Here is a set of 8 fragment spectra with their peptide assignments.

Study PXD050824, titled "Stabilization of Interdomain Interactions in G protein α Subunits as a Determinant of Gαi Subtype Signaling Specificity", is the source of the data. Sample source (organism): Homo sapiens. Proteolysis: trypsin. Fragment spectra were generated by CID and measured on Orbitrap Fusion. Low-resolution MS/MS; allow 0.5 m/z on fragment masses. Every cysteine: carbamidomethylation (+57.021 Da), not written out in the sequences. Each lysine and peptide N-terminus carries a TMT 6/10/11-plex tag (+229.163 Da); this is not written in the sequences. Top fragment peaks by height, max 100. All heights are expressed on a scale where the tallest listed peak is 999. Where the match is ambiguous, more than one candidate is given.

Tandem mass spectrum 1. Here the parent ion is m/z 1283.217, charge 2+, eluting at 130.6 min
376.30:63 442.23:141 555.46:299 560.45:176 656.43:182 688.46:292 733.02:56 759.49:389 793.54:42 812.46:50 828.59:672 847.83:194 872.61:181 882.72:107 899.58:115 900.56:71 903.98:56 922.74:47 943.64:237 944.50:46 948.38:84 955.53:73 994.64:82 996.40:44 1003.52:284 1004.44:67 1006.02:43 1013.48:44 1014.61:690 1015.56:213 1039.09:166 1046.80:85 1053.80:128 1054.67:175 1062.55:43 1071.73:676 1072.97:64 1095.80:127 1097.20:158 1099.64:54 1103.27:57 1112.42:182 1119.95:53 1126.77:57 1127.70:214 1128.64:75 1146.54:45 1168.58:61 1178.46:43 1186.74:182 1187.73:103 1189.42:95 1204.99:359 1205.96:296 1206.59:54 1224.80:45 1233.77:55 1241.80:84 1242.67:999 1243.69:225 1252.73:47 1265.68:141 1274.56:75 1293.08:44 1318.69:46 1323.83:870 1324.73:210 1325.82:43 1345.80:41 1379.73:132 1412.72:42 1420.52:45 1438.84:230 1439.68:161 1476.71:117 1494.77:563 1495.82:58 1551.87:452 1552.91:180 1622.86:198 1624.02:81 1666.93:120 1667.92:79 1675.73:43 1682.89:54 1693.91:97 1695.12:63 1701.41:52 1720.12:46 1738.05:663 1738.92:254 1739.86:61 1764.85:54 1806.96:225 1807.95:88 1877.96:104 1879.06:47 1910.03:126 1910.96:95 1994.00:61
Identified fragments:
- y1 +K, 376.30
- y3 +AI, 560.45
- y4 +Q, 688.46
- y5 +A, 759.49
- y6 +L, 872.61
- y7 +A, 943.64
- y8 +Q, 1071.73
- y9 +D, 1186.74
- y10 +H, 1323.83
- y11 +D, 1438.84
- y12 +I, 1551.87
- y13 +D, 1666.93
- y14 +A, 1738.05
- y16 +GD, 1910.03
- y16^2, 955.53
- y17^2 +T, 1006.02
- y18^2 +I, 1062.55
- y19^2 +V, 1112.42
- b2 +IV, 442.23
- b3 +I, 555.46
- b4 +T, 656.43
- b6 +GD, 828.59
- b7 +A, 899.58
- b8 +D, 1014.61
- b9 +I, 1127.70
- b10 +D, 1242.67
- b11 +H, 1379.73
- b12 +D, 1494.77
- b13 +Q, 1622.86
- b14 +A, 1693.91
- b15 +L, 1806.96
- b15^2, 903.98
- b16 +A, 1877.96
- b17^2 +Q, 1003.52
- b18^2 +A, 1039.09
- b19^2 +I, 1095.80
- y8-NH3, 1054.67
- y17-NH3, 1994.00
- b10-H2O, 1224.80
- b12-H2O, 1476.71
- a9, 1099.64
- y18-H2O^2 or y8-H2O, 1053.80
- b7 M+1, 900.56
- y7 M+1, 944.50
- b8 M+1, 1015.56
- b9 M+1, 1128.64
- y9 M+1, 1187.73
- b10 M+1, 1243.69
- y10 M+1, 1324.73
- y11 M+1, 1439.68
- b12 M+1, 1495.82
- y12 M+1, 1552.91
- b13 M+1, 1624.02
- y13 M+1, 1667.92
- y14 M+1, 1738.92
- b15 M+1, 1807.95
- b16 M+1, 1879.06
- y16 M+1, 1910.96
ID: IVITGDADIDHDQALAQAIK
P(correct): 99%

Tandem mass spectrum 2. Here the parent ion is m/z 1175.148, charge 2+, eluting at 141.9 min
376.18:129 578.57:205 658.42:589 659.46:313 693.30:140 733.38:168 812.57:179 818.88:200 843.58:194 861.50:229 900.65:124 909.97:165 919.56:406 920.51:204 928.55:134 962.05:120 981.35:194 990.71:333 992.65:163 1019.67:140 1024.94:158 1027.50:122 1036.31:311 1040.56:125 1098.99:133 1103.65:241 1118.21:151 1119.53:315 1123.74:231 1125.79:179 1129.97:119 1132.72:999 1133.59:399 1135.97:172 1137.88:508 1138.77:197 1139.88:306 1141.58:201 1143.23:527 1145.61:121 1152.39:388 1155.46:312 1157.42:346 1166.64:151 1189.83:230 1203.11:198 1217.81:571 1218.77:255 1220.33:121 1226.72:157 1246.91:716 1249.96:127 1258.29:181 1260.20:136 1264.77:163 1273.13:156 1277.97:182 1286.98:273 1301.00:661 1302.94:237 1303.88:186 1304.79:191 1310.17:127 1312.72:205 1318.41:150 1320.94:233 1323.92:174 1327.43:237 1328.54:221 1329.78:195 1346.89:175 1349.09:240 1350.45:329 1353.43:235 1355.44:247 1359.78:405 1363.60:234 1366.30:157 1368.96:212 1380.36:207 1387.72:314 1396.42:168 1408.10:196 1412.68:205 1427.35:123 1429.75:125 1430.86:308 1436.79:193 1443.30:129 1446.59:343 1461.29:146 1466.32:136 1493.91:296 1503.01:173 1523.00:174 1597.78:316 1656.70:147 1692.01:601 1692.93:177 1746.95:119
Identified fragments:
- y8, 1132.72
- y9 +N, 1246.91
- y10 +L, 1359.78
- y11 +A, 1430.86
- y13 +NF, 1692.01
- b4, 658.42
- b6 +NF, 919.56
- b7 +A, 990.71
- b8 +L, 1103.65
- b9 +N, 1217.81
- b11 +PD, 1429.75
- b4 M+1, 659.46
- b6 M+1, 920.51
- y8 M+1, 1133.59
- b9 M+1, 1218.77
- y13 M+1, 1692.93
ID: SLIDNFALNPDILCSAK
P(correct): 90%

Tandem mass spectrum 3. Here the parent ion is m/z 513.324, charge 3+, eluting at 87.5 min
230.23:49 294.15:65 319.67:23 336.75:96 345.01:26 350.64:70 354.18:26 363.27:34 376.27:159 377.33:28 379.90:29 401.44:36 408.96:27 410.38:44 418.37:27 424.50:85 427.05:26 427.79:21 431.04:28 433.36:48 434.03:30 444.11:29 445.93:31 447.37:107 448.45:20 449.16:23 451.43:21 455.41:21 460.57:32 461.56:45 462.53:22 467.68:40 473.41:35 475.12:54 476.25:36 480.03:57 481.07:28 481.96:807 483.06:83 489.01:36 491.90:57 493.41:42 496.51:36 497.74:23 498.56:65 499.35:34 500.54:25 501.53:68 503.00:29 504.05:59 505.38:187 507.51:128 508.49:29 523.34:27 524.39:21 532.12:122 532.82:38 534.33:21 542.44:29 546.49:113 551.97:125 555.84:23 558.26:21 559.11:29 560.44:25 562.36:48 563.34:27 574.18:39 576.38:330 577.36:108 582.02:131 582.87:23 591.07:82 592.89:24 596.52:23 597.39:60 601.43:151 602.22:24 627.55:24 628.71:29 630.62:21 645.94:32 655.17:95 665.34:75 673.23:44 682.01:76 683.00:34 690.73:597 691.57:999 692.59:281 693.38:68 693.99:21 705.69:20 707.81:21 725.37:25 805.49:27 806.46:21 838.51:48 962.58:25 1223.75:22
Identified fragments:
- y1 +K, 376.27
- y2 +A, 447.37
- y3 +E, 576.38
- y4 +D, 691.57
- y5 +F, 838.51
- b3^2 +KIF, 424.50
- b4 +D, 962.58
- b4^2, 481.96
- b5^2 +E, 546.49
- b6^2 +A, 582.02
- p-H2O^3, 507.51
- y1 M+1, 377.33
- y2 M+1, 448.45
- y3 M+1, 577.36
- y4 M+1, 692.59
ID: KIFDEAK
P(correct): 99%

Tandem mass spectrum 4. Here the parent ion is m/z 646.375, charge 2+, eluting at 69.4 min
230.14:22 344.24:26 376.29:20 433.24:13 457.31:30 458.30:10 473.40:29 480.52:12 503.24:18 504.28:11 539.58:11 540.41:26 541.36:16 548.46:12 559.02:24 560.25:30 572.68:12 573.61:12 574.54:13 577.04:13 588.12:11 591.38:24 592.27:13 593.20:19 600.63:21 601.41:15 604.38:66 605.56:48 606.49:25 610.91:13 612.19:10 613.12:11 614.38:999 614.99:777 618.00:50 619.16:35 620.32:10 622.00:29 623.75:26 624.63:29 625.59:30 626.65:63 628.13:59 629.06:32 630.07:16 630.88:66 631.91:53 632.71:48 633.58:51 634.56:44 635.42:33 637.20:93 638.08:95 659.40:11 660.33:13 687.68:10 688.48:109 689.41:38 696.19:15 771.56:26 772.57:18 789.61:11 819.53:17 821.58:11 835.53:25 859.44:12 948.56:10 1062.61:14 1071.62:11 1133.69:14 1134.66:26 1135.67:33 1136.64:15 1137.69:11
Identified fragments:
- y4, 591.38
- y5 +P, 688.48
- y6 +M(+15.99), 835.53
- b1 +N, 344.24
- b2 +L, 457.31
- b3 +M(+15.99), 604.38
- b5-NH3, 771.56
- p-H2O^2, 637.20
- b2 M+1, 458.30
- y5 M+1, 689.41
ID: NLM(+15.99)PSAGK
P(correct): 90%

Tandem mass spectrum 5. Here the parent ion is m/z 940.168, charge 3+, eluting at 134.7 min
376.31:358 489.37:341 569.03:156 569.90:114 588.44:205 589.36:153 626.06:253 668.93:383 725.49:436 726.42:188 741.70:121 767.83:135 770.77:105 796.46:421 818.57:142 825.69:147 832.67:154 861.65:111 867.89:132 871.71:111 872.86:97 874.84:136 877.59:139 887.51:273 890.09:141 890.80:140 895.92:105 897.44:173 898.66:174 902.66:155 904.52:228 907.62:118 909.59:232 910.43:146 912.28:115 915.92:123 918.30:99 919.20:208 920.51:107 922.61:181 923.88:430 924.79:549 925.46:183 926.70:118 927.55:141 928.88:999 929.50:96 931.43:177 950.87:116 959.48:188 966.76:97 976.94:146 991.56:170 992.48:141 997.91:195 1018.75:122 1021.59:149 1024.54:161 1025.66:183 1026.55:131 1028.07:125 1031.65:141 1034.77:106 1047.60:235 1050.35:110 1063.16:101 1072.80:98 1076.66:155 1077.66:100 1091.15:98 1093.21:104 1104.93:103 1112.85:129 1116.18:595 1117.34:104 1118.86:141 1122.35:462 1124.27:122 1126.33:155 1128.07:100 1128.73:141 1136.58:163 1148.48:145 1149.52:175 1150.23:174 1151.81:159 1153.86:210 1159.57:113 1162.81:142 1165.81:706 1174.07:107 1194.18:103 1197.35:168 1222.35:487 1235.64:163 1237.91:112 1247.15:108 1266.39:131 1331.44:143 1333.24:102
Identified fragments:
- y1 +K, 376.31
- y2 +I, 489.37
- y3 +V, 588.44
- y4 +H, 725.49
- y5 +A, 796.46
- y6 +Q, 924.79
- y7 +T, 1025.66
- b7, 991.56
- b9 +ML, 1235.64
- b10^2 +T, 668.93
- b14^2, 897.44
- b17^2 +TQA, 1047.60
- b19^2 +HV, 1165.81
- b20^2 +I, 1222.35
- y4 M+1, 726.42
- y7 M+1, 1026.55
ID: TEETATEMLTSELQTQAHVIK
P(correct): 99%

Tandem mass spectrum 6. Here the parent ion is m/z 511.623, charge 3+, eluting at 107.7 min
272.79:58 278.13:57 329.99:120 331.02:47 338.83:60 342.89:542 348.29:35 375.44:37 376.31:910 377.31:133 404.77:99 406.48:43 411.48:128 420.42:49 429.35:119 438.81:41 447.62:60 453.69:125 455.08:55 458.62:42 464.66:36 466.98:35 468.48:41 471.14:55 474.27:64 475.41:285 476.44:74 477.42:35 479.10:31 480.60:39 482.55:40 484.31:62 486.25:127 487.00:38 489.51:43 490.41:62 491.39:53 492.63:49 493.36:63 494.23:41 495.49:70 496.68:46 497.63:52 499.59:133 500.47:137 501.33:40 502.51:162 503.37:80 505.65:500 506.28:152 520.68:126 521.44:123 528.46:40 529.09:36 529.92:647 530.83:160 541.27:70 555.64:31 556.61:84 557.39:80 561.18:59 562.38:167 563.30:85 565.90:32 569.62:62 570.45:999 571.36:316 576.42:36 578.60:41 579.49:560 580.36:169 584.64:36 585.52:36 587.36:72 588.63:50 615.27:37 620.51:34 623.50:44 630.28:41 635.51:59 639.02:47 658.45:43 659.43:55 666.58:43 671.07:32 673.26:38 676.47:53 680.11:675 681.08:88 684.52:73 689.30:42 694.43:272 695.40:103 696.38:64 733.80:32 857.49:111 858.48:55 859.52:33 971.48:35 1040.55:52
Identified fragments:
- y1 +K, 376.31
- y2 +V, 475.41
- y3 +S, 562.38
- b4, 694.43
- b5 +Y, 857.49
- b5^2, 429.35
- b6 +N, 971.48
- b7^2 +S, 529.92
- b8^2 +V, 579.49
- y4-H2O^2, 329.99
- y5-H2O^2, 411.48
- b8-H2O^2, 570.45
- b6^2 or y6^2, 486.25
- p-H2O^3, 505.65
- y1 M+1, 377.31
- y2 M+1, 476.44
- b4 M+1, 695.40
- b5 M+1, 858.48
ID: VYAMYNSVK
P(correct): 99%

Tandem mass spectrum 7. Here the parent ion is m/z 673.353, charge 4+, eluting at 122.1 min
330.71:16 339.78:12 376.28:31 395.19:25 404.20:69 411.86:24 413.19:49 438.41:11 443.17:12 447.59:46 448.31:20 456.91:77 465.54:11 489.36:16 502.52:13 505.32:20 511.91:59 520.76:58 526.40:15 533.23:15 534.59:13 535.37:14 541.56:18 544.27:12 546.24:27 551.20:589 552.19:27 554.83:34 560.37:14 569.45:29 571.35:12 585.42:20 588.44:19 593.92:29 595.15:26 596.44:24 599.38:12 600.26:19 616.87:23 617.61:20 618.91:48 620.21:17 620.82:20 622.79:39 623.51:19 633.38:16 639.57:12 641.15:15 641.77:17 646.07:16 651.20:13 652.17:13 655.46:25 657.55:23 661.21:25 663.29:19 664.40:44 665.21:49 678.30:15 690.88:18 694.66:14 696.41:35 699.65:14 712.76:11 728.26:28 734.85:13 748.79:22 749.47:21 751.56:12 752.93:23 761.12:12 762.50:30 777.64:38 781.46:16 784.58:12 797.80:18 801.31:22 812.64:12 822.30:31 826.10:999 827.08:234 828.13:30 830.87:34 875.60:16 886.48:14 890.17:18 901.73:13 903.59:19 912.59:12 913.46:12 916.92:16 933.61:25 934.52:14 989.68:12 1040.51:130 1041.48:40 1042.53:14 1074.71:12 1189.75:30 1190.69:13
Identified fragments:
- y11^2, 777.64
- y12^2 +P, 826.10
- y12^3, 551.20
- y14^2 +SQ, 933.61
- b4, 696.41
- b7 +ESQ, 1040.51
- b7 M+1, 1041.48
ID: DYSTESQPGFIQGYHVYLK
P(correct): 99%

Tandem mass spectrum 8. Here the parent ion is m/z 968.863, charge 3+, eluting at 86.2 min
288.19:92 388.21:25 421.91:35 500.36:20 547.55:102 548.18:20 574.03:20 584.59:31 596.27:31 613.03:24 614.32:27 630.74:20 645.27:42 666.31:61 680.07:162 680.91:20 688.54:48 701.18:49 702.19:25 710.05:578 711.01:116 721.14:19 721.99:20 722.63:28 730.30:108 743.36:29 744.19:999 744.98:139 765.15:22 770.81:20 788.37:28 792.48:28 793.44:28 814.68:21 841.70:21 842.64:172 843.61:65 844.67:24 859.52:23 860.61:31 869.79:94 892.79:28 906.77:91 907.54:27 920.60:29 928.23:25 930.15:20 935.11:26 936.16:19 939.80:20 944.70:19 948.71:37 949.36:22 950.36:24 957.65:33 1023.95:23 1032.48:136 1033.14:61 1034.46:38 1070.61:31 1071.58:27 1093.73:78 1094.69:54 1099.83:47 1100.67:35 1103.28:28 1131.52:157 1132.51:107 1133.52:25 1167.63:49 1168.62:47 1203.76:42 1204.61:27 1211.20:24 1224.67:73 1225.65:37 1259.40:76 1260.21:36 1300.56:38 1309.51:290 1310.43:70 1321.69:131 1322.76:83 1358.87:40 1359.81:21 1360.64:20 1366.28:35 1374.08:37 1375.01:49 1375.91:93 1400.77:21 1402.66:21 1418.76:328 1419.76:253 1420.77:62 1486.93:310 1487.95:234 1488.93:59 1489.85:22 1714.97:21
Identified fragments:
- y2 +LR, 288.19
- y4 +PD, 500.36
- y5 +N, 614.32
- y7 +SS, 788.37
- y8 +A, 859.52
- y10 +PN, 1070.61
- y11 +P, 1167.63
- y12 +G, 1224.67
- y12^2, 613.03
- y13 +P, 1321.69
- y14 +P, 1418.76
- y14^2, 710.05
- y17 +PAQ, 1714.97
- y18^2 +P, 906.77
- y19^2 +G, 935.11
- y21^2 +PP, 1032.48
- y23^2 +PK, 1259.40
- b2 +GT, 388.21
- b4 +PK, 842.64
- b7 +PPG, 1093.73
- b7^2, 547.55
- b10 +PPA, 1358.87
- b10^2, 680.07
- b11 +Q, 1486.93
- b11^2, 744.19
- b12^2 +P, 792.48
- b14^2 +PG, 869.79
- b23^2, 1309.51
- y14-H2O, 1400.77
- b4 M+1, 843.61
- b7 M+1, 1094.69
- y12 M+1, 1225.65
- y13 M+1, 1322.76
- b10 M+1, 1359.81
- y14 M+1, 1419.76
- b11 M+1, 1487.95
ID: GTPKPPGPPAQPPGPPNASSNPDLR
P(correct): 99%